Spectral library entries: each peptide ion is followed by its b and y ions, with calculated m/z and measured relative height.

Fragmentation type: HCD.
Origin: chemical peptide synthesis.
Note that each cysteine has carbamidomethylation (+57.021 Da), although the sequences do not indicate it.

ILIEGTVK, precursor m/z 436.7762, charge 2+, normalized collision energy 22
147.113(1) [y1],
227.175(46) [b2],
246.181(1) [y2],
323.692(4) [y6^2+],
340.259(2) [b3],
347.229(1) [y3],
380.234(3) [y7^2+],
404.250(5) [y4],
469.302(1) [b4],
526.324(1) [b5],
533.293(15) [y5],
627.371(1) [b6],
646.377(100) [y6],
726.440(1) [b7],
759.461(22) [y7]

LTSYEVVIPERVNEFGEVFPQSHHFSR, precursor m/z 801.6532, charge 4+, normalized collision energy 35
175.119(18) [y1],
215.139(33) [b2],
262.151(10) [y2],
302.171(3) [b3],
342.172(4) [y5^2+],
385.688(6) [y6^2+],
409.219(15) [y3],
449.718(3) [y7^2+],
465.234(5) [b4],
498.244(82) [y8^2+],
546.278(21) [y4],
571.778(30) [y9^2+],
594.277(4) [b5],
621.312(4) [y10^2+],
683.337(13) [y5],
693.345(10) [b6],
714.344(4) [y12^2+],
767.038(21) [y19^3+],
770.369(23) [y6],
792.414(4) [b7],
804.733(13) [y20^3+],
837.756(7) [y21^3+],
870.779(7) [y22^3+],
898.428(12) [y7],
913.793(4) [y23^3+],
932.464(3) [b24^3+],
995.481(100) [y8],
1037.006(4) [y17^2+],
1142.549(25) [y9],
1150.054(44) [y19^2+],
1206.596(13) [y20^2+],
1241.617(7) [y10],
1256.130(15) [y21^2+],
1305.664(7) [y22^2+],
1370.186(4) [y23^2+]

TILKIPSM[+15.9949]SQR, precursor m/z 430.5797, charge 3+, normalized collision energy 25
175.119(1) [y1],
215.139(27) [b2],
269.126(1) [y4^2+],
303.178(1) [y2],
328.223(1) [b3],
333.731(1) [b6^2+],
361.169(13) [y6^2+],
377.247(1) [b7^2+],
390.210(6) [y3],
417.711(12) [y7^2+],
450.765(1) [b8^2+],
456.318(1) [b4],
481.758(19) [y8^2+],
537.245(3) [y4],
538.300(100) [y9^2+],
569.402(2) [b5],
594.842(7) [y10^2+],
624.277(4) [y5],
721.330(95) [y6],
753.487(1) [b7],
834.414(25) [y7],
962.509(1) [y8]

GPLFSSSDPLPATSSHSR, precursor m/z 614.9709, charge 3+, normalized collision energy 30
155.081(35) [b2],
175.119(12) [y1],
200.109(1) [y3^2+],
262.151(3) [y2],
268.166(20) [b3],
399.210(2) [y3],
415.234(7) [b4],
421.709(68) [y8^2+],
486.242(6) [y4],
502.266(4) [b5],
526.778(12) [y10^2+],
573.274(11) [y5],
584.291(5) [y11^2+],
627.807(4) [y12^2+],
671.323(9) [y13^2+],
674.322(17) [y6],
714.839(15) [y14^2+],
745.359(14) [y7],
788.374(10) [y15^2+],
791.357(24) [b8],
842.411(100) [y8],
844.916(3) [y16^2+],
888.410(5) [b9],
1001.494(8) [b10],
1052.548(13) [y10]

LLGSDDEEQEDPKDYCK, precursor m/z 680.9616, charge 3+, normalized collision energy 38
147.113(16) [y1],
227.175(25) [b2],
307.143(30) [y2],
405.694(14) [y6^2+],
470.207(24) [y3],
585.234(32) [y4],
656.280(4) [y10^2+],
713.329(11) [y5],
778.315(5) [y12^2+],
810.381(100) [y6],
907.855(4) [y15^2+],
925.408(14) [y7],
1054.451(11) [y8],
1182.510(5) [y9]

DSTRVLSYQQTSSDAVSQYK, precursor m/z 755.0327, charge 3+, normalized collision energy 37
147.113(53) [y1],
310.176(42) [y2],
460.215(37) [b4],
525.267(100) [y4],
559.283(20) [b5],
624.335(28) [y5],
672.367(82) [b6],
695.372(41) [y6],
759.400(94) [b7],
810.399(28) [y7],
897.431(37) [y8],
922.463(84) [b8],
984.463(41) [y9],
1050.521(56) [b9],
1085.511(30) [y10],
1178.580(25) [b10]

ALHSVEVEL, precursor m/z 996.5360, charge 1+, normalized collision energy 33
322.187(97) [b3],
409.219(73) [b4],
508.288(31) [b5],
637.330(100) [b6],
736.399(43) [b7],
812.415(19) [y7],
865.441(28) [b8]

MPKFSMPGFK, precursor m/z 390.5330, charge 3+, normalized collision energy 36
147.113(39) [y1],
224.631(13) [y4^2+],
229.101(2) [b2],
294.181(31) [y2],
351.203(38) [y3],
357.195(3) [b3],
448.255(100) [y4],
579.296(8) [y5],
591.296(9) [b5],
666.328(8) [y6],
722.336(1) [b6],
813.396(16) [y7],
941.491(5) [y8]

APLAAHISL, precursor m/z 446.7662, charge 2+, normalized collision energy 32
110.071(32) [imm(H)],
132.102(24) [y1],
169.097(87) [b2],
219.134(74) [y2],
281.161(4) [b6^2+],
282.181(28) [b3],
332.218(6) [y3],
353.218(22) [b4],
381.219(5) [b8^2+],
411.248(100) [y8^2+],
424.255(7) [b5],
469.277(38) [y4],
540.314(21) [y5],
561.314(41) [b6],
611.351(79) [y6],
674.398(8) [b7],
724.435(86) [y7],
761.430(4) [b8],
821.488(16) [y8]

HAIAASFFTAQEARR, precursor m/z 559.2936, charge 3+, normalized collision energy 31
175.119(5) [y1],
201.632(1) [y3^2+],
209.103(41) [b2],
322.187(6) [b3],
330.183(1) [y5^2+],
393.224(2) [b4],
402.257(2) [y3],
416.225(1) [y7^2+],
464.262(1) [b5],
473.743(1) [b9^2+],
489.759(1) [y8^2+],
531.300(1) [y4],
551.294(2) [b6],
563.294(1) [y9^2+],
606.810(3) [y10^2+],
642.328(12) [y11^2+],
659.358(1) [y5],
677.847(43) [y12^2+],
698.362(2) [b7],
730.395(1) [y6],
734.389(100) [y13^2+],
751.381(2) [b14^2+],
769.907(74) [y14^2+],
831.443(1) [y7],
845.430(1) [b8],
978.512(1) [y8]

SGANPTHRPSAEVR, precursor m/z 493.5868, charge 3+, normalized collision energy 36
145.061(29) [b2],
175.119(15) [y1],
216.098(15) [b3],
274.187(39) [y2],
329.680(1) [y6^2+],
330.141(4) [b4],
407.730(4) [y7^2+],
474.267(1) [y4],
476.260(18) [y8^2+],
526.783(17) [y9^2+],
575.310(100) [y10^2+],
632.331(24) [y11^2+],
658.352(24) [y6],
667.850(11) [y12^2+],
696.361(9) [y13^2+]

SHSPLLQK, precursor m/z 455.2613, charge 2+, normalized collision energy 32
147.113(17) [y1],
225.098(100) [b2],
275.171(12) [y2],
312.130(31) [b3],
318.179(1) [b6^2+],
388.255(15) [y3],
409.183(1) [b4],
411.745(12) [y7^2+],
501.340(3) [y4],
522.267(20) [b5],
598.392(28) [y5],
635.351(9) [b6],
685.424(44) [y6],
763.410(2) [b7]

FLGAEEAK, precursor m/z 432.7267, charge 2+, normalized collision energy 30
147.113(12) [y1],
218.150(16) [y2],
261.160(11) [b2],
318.181(2) [b3],
347.193(5) [y3],
359.193(3) [y7^2+],
389.218(1) [b4],
476.235(4) [y4],
547.272(4) [y5],
604.294(100) [y6],
717.378(22) [y7]